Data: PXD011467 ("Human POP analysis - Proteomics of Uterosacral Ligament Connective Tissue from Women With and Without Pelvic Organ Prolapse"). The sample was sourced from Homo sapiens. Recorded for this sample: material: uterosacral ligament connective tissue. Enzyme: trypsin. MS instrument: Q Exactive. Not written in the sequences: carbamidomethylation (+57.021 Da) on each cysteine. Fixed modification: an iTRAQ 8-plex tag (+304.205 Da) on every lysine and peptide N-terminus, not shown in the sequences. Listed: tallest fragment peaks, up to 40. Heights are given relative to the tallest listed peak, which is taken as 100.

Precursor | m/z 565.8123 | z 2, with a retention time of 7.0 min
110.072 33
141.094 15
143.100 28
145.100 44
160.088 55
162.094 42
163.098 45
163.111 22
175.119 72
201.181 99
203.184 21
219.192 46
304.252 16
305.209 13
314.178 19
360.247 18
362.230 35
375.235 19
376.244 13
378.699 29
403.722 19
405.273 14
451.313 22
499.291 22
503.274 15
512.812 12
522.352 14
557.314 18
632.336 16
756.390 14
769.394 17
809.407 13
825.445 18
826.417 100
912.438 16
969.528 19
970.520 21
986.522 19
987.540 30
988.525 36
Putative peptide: GHQEVTR
Chance of being right: 90%
Other contenders: -
Molecular formula: C40[13C]7H79N16[15N]O15; Precursor error: -4.1 ppm; Matched intensity: 23%; Cleavages seen: 4 of 6; Protein match: Fibronectin (FN1, P02751); Organism: Homo sapiens; Observed mass: 1129.610 Da; Cleavage: one end was not made by the enzyme; Residues whose order the peaks leave open: Q3-E4, V5-T6
Matched peaks: 110.072 (imm(H)), 175.119 (y1), 362.230 (b1), 375.235 (y3), 378.699 (b4++), 499.291 (b2), 632.336 (y5), 756.390 (b4), 769.394 (y6)